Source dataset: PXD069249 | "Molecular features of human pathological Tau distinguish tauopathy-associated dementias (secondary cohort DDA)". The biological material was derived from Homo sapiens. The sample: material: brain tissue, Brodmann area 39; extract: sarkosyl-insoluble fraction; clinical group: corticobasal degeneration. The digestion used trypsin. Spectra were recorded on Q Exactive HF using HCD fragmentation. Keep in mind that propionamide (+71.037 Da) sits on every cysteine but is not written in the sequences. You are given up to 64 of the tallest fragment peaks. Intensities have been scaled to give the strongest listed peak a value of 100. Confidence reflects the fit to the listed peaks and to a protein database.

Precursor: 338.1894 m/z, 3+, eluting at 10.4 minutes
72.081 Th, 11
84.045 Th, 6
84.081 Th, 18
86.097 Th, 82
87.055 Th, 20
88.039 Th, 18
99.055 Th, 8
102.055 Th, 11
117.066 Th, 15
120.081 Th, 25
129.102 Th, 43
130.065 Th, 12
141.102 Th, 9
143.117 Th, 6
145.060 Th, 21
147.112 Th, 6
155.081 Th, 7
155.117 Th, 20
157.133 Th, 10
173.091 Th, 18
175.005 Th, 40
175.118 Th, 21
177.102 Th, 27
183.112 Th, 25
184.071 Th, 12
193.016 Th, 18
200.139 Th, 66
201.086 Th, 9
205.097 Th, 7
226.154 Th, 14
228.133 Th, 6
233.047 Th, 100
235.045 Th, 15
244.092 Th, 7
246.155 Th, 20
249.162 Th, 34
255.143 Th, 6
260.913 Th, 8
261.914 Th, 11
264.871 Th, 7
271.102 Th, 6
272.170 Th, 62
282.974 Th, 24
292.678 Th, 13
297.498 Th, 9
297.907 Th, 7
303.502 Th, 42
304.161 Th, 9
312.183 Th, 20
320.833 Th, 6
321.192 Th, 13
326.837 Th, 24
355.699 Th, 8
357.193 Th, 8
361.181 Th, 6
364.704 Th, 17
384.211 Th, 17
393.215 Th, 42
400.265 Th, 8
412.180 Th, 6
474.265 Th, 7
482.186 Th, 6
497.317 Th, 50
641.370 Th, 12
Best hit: LNGQSPGLAR
Certainty: 85%
PTMs: none; Precursor error: +0.2 ppm; Bonds covered: 4 of 9; Protein match: Palmitoyltransferase ZDHHC8 (ZDHHC8, Q9ULC8); Measured neutral mass: 1011.546 Da; Residues the ladder does not order: L1-N2, Q4-L8
Fragment assignments: y1 = 175.118, y2 = 246.155, y7 2+ = 364.704, y8 2+ = 393.215, b2 = 228.133, y7-H2O 2+ = 355.699, y8-H2O 2+ = 384.211, a2 = 200.139, immonium Q-NH3 = 84.045, immonium L/I = 86.097, immonium N = 87.055